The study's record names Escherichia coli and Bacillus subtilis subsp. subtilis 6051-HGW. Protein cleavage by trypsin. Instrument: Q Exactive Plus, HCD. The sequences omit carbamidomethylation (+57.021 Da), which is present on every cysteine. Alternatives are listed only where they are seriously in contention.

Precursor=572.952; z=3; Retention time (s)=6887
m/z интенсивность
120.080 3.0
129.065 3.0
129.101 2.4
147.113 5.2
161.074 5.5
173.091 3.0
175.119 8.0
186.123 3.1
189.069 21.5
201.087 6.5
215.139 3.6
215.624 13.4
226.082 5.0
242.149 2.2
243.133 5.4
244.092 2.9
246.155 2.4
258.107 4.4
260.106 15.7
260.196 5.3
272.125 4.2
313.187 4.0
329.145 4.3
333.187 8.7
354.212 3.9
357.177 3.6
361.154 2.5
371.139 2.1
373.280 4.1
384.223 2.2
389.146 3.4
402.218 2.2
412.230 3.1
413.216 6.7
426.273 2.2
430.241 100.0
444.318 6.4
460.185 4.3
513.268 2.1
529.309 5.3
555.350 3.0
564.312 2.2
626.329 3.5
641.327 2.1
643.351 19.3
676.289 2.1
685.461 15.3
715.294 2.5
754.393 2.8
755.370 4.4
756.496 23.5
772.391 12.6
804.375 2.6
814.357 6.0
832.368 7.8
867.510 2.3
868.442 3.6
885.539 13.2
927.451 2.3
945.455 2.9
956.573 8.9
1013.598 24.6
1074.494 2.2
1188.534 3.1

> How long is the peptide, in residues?
A total of 17 residues.

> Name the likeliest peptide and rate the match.
AGLGMMDGVLENVPSAR
ID confidence: 0.99

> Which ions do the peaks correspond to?
129.07 b2+ | 175.12 y1+ | 215.14 internal LE-CO | 215.62 y4++ | 226.08 internal EN-H2O | 242.15 b3+ | 243.13 internal LE | 244.09 internal EN | 246.16 y2+ | 272.13 internal DGV | 333.19 y3+ | 357.18 internal LEN | 412.23 y4-H2O+ | 413.22 y4-NH3+ | 430.24 y4+ | 529.31 y5+ | 626.33 y6-NH3+ | 643.35 y6+ | 715.29 b8-H2O+ | 755.37 y7-NH3+ | 772.39 y7+ | 804.38 a9+ | 814.36 b9-H2O+ | 832.37 b9+ | 868.44 y8-NH3+ | 927.45 b10-H2O+ | 945.46 b10+ | 1074.49 b11+ | 1188.53 b12+
Apparently also in the isolation window: MGAEAIQALLK (2+, m/z 572.82): 147.11 y1+ | 189.07 b2+ | 260.11 b3+ | 260.20 y2+ | 373.28 y3+ | 389.15 b4+ | 444.32 y4+ | 460.19 b5+ | 685.46 y6+ | 756.50 y7+ | 885.54 y8+ | 956.57 y9+ | 1013.60 y10+